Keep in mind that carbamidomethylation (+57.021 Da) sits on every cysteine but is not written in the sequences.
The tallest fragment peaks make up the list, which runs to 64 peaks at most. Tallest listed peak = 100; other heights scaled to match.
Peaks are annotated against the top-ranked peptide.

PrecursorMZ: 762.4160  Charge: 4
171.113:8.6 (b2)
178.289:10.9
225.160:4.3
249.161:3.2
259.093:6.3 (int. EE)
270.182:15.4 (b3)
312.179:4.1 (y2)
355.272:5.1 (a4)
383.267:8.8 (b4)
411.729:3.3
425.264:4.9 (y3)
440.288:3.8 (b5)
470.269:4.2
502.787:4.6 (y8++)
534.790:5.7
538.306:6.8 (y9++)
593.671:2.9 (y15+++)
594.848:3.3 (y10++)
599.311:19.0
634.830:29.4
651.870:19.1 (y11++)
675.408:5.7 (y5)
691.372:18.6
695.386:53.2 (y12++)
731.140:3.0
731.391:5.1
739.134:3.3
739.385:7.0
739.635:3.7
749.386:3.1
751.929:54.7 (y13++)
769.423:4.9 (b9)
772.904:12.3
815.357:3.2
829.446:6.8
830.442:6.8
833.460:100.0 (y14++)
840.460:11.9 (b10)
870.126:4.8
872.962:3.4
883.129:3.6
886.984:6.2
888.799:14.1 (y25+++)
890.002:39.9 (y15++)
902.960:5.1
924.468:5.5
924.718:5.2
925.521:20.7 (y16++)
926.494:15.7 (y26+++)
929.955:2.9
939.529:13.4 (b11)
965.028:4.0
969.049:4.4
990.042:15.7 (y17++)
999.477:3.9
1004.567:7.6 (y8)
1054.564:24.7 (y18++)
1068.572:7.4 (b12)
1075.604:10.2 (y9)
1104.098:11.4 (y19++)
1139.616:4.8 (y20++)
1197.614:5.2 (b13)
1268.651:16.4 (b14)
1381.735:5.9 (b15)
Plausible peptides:
1) VAVIGGGNTAVEEALYLSNIASE[Methyl]VHLIHR	85%
Mods: methylation on E23; Formula: C135H220N38O42; Bonds covered: 20 of 28; Species: Escherichia coli; Measured neutral mass: 3045.635 Da

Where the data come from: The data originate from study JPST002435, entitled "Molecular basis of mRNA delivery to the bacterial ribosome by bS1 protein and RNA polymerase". The biological material was derived from Escherichia coli. The sample: fraction: peptide SEC fraction 6. Protease: trypsin. Mass spectrometer: Orbitrap Fusion Lumos. Fragmentation method: HCD.